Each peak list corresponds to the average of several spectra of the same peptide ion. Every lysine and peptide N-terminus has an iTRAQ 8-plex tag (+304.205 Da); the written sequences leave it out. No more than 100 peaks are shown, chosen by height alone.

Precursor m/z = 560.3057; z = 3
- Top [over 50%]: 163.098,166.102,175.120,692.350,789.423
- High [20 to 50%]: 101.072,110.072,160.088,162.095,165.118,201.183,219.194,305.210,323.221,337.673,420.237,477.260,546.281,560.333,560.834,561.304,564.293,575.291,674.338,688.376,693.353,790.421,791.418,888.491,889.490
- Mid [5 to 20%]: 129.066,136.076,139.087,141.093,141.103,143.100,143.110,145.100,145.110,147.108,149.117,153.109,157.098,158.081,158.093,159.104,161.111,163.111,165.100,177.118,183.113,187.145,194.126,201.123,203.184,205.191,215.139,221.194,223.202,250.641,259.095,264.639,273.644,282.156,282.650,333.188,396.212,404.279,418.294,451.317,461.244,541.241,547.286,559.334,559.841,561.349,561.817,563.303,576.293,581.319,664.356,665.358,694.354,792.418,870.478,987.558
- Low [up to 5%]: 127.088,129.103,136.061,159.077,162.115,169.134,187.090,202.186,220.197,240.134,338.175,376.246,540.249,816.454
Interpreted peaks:
- Q immonium, 101.072
- y1-NH3, 158.093
- y1, 175.120
- cleaved tag, 305.210
- y3, 333.188
- b1, 420.237
- y4, 461.244
- b2, 477.260
- b3-H2O, 546.281
- b3-H2O M+1, 547.286
- b3, 564.293
- y5, 575.291
- y5 M+1, 576.293
- a4, 664.356
- a4 M+1, 665.358
- b4-H2O, 674.338
- y6, 688.376
- b4, 692.350
- b4 M+1, 693.353
- b4 M+2, 694.354
- y7, 789.423
- y7 M+1, 790.421
- b5, 791.418
- b5 M+1, 792.418
- y8-H2O, 870.478
- y8, 888.491
- y8 M+1, 889.490
- y9, 987.558
Possible peptides:
* DGSQVVTLNQGTR	very strong, 99%
Modifications: only the fixed ones; Source protein: Lipopolysaccharide export system permease protein LptF (lptF, P0AF98); Order not fixed by the main ion series: G11-T12

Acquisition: The sample was sourced from Escherichia coli. The experiment used HCD for fragmentation.